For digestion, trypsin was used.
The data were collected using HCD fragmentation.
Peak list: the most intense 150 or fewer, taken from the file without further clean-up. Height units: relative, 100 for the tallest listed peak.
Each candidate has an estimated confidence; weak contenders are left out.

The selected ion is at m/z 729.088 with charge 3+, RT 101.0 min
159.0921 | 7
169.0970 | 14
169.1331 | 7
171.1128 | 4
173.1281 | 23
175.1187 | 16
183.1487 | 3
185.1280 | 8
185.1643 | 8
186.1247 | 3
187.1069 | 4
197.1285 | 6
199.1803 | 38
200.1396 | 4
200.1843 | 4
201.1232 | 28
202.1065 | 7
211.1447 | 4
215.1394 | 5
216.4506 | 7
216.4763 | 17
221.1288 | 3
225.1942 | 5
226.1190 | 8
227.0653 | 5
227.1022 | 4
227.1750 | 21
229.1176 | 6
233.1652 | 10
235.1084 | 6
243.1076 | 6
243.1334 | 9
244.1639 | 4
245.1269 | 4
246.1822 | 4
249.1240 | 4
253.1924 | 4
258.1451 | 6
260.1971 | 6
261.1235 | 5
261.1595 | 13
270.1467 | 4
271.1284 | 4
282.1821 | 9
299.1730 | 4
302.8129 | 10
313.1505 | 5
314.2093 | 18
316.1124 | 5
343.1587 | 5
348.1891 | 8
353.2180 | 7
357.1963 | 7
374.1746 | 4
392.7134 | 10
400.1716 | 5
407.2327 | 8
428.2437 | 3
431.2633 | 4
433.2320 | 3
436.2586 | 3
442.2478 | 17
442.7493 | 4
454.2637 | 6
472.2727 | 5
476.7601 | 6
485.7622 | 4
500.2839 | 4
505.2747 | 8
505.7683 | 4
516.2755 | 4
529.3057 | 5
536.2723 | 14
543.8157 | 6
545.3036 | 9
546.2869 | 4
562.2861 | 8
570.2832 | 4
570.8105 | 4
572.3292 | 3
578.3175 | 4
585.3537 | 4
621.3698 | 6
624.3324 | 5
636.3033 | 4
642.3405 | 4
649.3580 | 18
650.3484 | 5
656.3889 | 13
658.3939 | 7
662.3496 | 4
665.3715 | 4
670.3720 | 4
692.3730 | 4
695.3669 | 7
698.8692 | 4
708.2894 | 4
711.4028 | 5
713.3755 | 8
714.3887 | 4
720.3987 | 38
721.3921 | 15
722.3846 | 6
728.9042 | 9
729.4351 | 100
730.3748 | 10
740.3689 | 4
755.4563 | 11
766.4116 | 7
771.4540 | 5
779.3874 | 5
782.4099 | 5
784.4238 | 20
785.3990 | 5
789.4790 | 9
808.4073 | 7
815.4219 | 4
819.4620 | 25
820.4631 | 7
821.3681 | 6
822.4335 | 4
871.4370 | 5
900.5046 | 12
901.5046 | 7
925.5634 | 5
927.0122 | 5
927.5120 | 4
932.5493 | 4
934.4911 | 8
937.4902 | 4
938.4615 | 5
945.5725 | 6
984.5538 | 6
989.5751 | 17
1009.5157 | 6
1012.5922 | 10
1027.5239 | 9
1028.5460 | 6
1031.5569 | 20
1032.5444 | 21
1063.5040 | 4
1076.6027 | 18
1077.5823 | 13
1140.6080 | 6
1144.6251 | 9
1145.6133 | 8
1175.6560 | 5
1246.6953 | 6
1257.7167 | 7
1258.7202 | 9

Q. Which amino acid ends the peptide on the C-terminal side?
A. K, lysine.

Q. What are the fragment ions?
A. 260.1971 is y2 +IK; 407.2327 is y3 +M(ox); 536.2723 is y4 +E; 649.3580 is y5 +L; 720.3987 is y6 +A; 819.4620 is y7 +V; 932.5493 is y8 +L; 989.5751 is y9 +G; 1076.6027 is y10 +S; 1175.6560 is y11 +V; 1246.6953 is y12 +A; 227.1750 is b2 +II; 472.2727 is y4-CH4SO; 199.1803 is a2; 258.1451 is internal AVS; 282.1821 is internal IPA; 353.2180 is internal PAIA; 454.2637 is internal PAIAT; 200.1843 is a2+i; 820.4631 is y7+i

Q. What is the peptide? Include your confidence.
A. IIPAIATSTAAVSGLVALEM(ox)IK
Estimated probability: 99%
Lower-ranked matches: none close

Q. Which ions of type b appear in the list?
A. b2.

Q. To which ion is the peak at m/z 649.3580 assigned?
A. m/z 649.3580 is assigned as y5, that is, the last 5 residues (LEMIK), charge 1+.

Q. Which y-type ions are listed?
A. y2, y3, y4, y5, y6, y7, y8, y9, y10, y11 and y12.

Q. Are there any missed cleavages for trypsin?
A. Count: 0.